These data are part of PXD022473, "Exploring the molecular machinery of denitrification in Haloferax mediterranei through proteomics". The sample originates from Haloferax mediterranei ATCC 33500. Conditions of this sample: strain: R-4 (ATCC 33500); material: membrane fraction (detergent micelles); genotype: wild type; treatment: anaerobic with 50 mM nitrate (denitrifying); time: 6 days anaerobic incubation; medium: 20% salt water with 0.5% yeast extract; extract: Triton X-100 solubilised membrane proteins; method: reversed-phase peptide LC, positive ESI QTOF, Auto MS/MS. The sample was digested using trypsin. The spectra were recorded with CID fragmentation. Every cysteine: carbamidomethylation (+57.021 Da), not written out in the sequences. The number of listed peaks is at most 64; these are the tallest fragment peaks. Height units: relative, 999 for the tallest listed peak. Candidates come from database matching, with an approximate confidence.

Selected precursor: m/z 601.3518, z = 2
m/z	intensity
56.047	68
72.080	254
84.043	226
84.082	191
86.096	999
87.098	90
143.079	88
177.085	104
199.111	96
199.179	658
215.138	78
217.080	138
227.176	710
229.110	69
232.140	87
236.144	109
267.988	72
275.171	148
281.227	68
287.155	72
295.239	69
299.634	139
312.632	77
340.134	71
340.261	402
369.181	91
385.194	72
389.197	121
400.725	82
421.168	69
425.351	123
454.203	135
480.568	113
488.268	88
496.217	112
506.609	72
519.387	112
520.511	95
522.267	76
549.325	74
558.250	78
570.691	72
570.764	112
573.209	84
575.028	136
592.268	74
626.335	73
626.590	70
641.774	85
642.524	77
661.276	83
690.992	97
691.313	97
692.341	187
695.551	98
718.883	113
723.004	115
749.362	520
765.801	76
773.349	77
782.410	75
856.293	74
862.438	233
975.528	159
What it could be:
1) LLLLGGVEMTR (prob. 0.90)
Modified residues: none
Elemental formula: C53H96N14O15S
Theoretical neutral mass: 1200.6900 Da
Precursor error: -0.8 ppm
Explained intensity: 47%
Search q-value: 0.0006
Source protein: CBS domain-containing protein (HFX_0995, I3R3A3)
Protein positions: 163-173
Neutral mass: 1200.689 Da
Order not shown by the fragments: G6-R11
Identified fragments: imm V at 72.08; imm L/I at 86.10; imm L/I M+1 at 87.10; a2 at 199.18; b2 at 227.18; b3 at 340.26; y3-H2O at 389.20; y9++ at 488.27; y6 at 692.34; y7 at 749.36; y8 at 862.44; y9 at 975.53